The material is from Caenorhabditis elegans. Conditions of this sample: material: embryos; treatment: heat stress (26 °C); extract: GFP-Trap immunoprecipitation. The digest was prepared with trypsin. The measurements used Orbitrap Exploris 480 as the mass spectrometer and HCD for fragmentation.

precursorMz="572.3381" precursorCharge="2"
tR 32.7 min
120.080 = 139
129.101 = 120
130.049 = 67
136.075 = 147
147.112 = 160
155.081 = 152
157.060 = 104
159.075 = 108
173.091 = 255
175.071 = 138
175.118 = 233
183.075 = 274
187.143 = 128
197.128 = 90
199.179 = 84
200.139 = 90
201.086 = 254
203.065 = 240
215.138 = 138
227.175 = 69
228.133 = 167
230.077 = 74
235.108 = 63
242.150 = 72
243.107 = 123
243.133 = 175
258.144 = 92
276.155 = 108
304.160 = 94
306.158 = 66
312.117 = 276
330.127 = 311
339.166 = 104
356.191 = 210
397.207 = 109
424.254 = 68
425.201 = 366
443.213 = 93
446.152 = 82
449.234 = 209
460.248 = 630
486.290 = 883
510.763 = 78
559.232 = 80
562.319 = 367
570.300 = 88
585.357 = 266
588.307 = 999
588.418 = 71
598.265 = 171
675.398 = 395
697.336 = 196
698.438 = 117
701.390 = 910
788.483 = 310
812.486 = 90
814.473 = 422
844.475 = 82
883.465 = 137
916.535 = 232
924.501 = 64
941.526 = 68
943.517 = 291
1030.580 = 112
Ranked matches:
- INQLILGSSAK 0.99
PTMs: none; Elemental formula: C50H90N14O16; Monoisotopic mass: 1142.6659 Da; Precursor error: -3.7 ppm; Matched intensity: 19%; Bonds covered: 7 of 10; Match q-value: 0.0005
Peak annotations: 129.101 y1-H2O; 147.112 y1; 200.139 a2; 228.133 b2; 339.166 b3-NH3; 356.191 b3; 449.234 y5; 562.319 y6; 675.398 y7; 788.483 y8; 916.535 y9; 1030.580 y10